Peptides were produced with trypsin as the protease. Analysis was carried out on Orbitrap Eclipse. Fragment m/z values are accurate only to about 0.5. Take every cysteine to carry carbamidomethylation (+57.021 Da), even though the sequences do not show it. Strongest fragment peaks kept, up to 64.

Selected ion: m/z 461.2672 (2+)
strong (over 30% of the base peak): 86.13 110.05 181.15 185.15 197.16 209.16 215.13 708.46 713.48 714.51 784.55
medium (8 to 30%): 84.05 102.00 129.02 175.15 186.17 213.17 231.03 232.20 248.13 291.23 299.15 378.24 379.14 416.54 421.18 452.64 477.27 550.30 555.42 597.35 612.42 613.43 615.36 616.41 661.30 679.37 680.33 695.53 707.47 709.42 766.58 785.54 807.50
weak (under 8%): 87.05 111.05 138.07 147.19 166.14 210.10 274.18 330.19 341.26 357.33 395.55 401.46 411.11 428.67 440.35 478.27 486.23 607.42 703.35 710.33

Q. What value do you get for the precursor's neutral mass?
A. 920.520 Da, the result of (m/z minus 1.00728) times 2.

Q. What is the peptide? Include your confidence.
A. HATGPLIGR (confident, 99%)

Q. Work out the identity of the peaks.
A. immonium L/I = 86.13 | y1 = 175.15 | a2 = 181.15 | b2 = 209.16 | y2-NH3 = 215.13 | y2 = 232.20 | y7++ = 357.33 | y4-H2O = 440.35 | y5 = 555.42 | y6 = 612.42 | y6 isotope = 613.43 | y7 = 713.48 | y7 isotope = 714.51 | y8 = 784.55 | y8 isotope = 785.54

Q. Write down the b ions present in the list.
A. b2.

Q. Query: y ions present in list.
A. y1, y2, y5, y6, y7 and y8.